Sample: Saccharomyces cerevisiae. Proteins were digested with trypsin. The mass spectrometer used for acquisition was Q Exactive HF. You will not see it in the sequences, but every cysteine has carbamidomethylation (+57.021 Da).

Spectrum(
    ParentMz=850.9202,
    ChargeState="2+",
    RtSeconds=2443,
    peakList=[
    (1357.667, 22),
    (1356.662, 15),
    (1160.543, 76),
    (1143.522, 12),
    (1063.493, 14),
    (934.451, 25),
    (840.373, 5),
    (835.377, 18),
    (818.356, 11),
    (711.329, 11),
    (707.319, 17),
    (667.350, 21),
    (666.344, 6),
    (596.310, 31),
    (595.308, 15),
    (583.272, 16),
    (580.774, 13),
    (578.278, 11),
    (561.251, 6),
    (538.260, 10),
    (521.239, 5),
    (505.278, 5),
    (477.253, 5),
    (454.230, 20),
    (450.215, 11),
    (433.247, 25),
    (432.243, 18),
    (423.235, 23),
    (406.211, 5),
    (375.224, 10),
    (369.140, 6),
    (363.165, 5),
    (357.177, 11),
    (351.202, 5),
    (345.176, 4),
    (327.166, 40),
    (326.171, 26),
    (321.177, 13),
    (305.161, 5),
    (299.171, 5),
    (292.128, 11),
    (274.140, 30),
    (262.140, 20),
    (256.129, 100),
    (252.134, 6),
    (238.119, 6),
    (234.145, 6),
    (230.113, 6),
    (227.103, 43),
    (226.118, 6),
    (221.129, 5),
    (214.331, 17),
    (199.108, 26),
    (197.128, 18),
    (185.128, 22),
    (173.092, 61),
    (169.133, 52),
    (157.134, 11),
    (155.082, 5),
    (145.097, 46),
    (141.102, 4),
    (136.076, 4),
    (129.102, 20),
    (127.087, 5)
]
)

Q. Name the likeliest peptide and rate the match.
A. TATAPVPEVQEQESSK [99%]

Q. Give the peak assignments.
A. b3-H2O (256.129), y10 (1160.543), b2 (173.092), internal-PV-CO (169.133), a2 (145.097), internal-PE (227.103), b4-H2O (327.166), b3 (274.140), internal-VPE (326.171), internal-PE-CO (199.108), y8 (934.451), y12 M+1 (1357.667), internal-PEVQ (454.230), y1-H2O (129.102), internal-PV (197.128), y7 (835.377), y6 (707.319), internal-PEVQE (583.272), y12 (1356.662), y9 (1063.493), y3 (321.177), y10++ (580.774), y10-NH3 (1143.522), y7-NH3 (818.356), y5 (578.278), y4 (450.215), internal-EVQ (357.177), internal-PEVQEQ (711.329), y2 (234.145), y5-NH3 (561.251), b2-H2O (155.082), b4 (345.176)

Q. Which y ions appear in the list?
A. y2, y3, y4, y5, y6, y7, y8, y9, y10 and y12.

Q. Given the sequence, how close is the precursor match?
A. Calculated m/z: 850.9205; error: -0.4 ppm.